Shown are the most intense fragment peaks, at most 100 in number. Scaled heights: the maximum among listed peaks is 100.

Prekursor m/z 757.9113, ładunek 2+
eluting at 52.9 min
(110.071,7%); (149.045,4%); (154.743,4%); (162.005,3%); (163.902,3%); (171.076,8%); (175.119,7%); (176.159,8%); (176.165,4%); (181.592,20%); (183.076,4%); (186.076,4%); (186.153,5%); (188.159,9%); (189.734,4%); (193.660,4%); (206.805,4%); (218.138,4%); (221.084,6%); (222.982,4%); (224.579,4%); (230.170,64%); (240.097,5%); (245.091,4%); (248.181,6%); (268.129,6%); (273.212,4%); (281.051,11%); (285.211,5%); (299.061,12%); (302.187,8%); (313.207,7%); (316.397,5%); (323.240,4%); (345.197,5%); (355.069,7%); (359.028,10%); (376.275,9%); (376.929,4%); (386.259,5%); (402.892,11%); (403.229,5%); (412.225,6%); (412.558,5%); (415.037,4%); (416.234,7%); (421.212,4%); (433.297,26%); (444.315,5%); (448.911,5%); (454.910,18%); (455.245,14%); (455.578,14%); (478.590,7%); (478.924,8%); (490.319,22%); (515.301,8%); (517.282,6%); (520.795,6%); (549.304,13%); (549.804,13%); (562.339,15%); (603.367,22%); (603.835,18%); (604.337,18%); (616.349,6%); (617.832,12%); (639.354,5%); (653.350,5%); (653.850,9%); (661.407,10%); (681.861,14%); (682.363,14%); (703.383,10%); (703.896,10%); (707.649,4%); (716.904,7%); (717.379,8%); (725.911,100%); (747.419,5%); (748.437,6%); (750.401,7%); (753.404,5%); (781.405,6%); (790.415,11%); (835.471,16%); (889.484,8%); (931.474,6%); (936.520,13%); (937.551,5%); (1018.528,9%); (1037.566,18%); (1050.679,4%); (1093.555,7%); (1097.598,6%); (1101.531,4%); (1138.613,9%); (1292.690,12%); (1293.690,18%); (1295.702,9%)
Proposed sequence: (+229.16)-M(+15.99)TTTSSVEGK(+229.16) - strong
Formula: C57[13C]8H113N13[15N]2O23S
Theoretical neutral mass: 1513.8064 Da
Explained intensity: 35%
Observed mass: 1513.808 Da
Peak annotations: y1 +K(+229.16) at 376.275, y2 +G at 433.297, y3 +E at 562.339, y4 +V at 661.407, y5 +S at 748.437, y6 +S at 835.471, y7 +T at 936.520, y8 +T at 1037.566, y9 +T at 1138.613, b3-64 at 515.301, b4-64 at 616.349, b5-64 at 703.383, b6-64 at 790.415, b7-64 at 889.484, b8-64 at 1018.528, parent-64^2 at 725.911, intact tag at 230.170

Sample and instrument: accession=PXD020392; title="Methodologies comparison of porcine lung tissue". The origin of the sample is Sus scrofa domesticus. Sample details: material: lung tissue; tmt mix: control and hydrogen sulfide inhalation lung samples; fraction: fraction 4. The enzyme used for digestion was trypsin. Instrument: Orbitrap Fusion Lumos (fragmentation by HCD).